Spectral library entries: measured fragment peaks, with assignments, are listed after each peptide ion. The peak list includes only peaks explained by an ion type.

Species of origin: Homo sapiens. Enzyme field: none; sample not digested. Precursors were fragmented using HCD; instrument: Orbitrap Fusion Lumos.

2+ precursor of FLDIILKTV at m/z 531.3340
mass: 118.09, int: 66, ann: y1
mass: 120.08, int: 736, ann: immonium F
mass: 199.18, int: 72, ann: internal II-CO
mass: 201.12, int: 88, ann: y2-H2O
mass: 219.13, int: 116, ann: y2
mass: 227.18, int: 75, ann: internal II
mass: 229.12, int: 135, ann: internal LD
mass: 233.16, int: 999, ann: a2
mass: 242.19, int: 301, ann: internal LK
mass: 261.16, int: 329, ann: b2
mass: 329.22, int: 33, ann: y3-H2O
mass: 340.26, int: 27, ann: internal IIL
mass: 342.20, int: 400, ann: internal LDI
mass: 343.23, int: 21, ann: internal LKT
mass: 347.23, int: 281, ann: y3
mass: 355.27, int: 79, ann: internal ILK
mass: 376.19, int: 399, ann: b3
mass: 442.30, int: 39, ann: y4-H2O
mass: 455.29, int: 199, ann: internal LDII
mass: 456.32, int: 49, ann: internal ILKT
mass: 460.31, int: 202, ann: y4
mass: 461.28, int: 117, ann: a4
mass: 468.35, int: 15, ann: internal IILK
mass: 489.27, int: 102, ann: b4
mass: 555.39, int: 36, ann: y5-H2O
mass: 573.40, int: 163, ann: y5
mass: 574.36, int: 24, ann: a5
mass: 584.34, int: 18, ann: b5-H2O
mass: 602.35, int: 74, ann: b5
mass: 668.47, int: 19, ann: y6-H2O
mass: 686.48, int: 142, ann: y6
mass: 783.50, int: 53, ann: y7-H2O
mass: 801.51, int: 413, ann: y7
mass: 914.60, int: 80, ann: y8
mass: 944.58, int: 53, ann: b8
Confidence: 99%

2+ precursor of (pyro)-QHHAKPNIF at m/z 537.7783
mass: 110.07, int: 462, ann: immonium H
mass: 120.08, int: 346, ann: immonium F
mass: 166.09, int: 347, ann: y1
mass: 200.14, int: 92, ann: internal AK
mass: 209.10, int: 175, ann: internal HA
mass: 212.10, int: 303, ann: internal PN
mass: 221.10, int: 513, ann: a2
mass: 228.13, int: 74, ann: internal NI
mass: 249.10, int: 883, ann: b2
mass: 279.17, int: 231, ann: y2
mass: 325.19, int: 290, ann: internal PNI
mass: 337.20, int: 132, ann: internal HAK
mass: 358.16, int: 278, ann: a3
mass: 376.19, int: 129, ann: y3-NH3
mass: 386.16, int: 906, ann: b3
mass: 390.18, int: 855, ann: b7-NH3++
mass: 398.70, int: 198, ann: b7++
mass: 413.73, int: 480, ann: y7++
mass: 429.20, int: 100, ann: a4
mass: 446.23, int: 108, ann: b8-H2O++
mass: 446.73, int: 737, ann: b8-NH3++
mass: 455.24, int: 999, ann: b8++
mass: 457.19, int: 700, ann: b4
mass: 490.27, int: 592, ann: y4
mass: 528.77, int: 341, ann: precursor-H2O++
mass: 585.29, int: 291, ann: b5
mass: 618.36, int: 315, ann: y5
mass: 689.40, int: 494, ann: y6
mass: 779.36, int: 280, ann: b7-NH3
mass: 796.38, int: 654, ann: b7
mass: 826.46, int: 475, ann: y7
mass: 909.47, int: 176, ann: b8
Confidence: 99%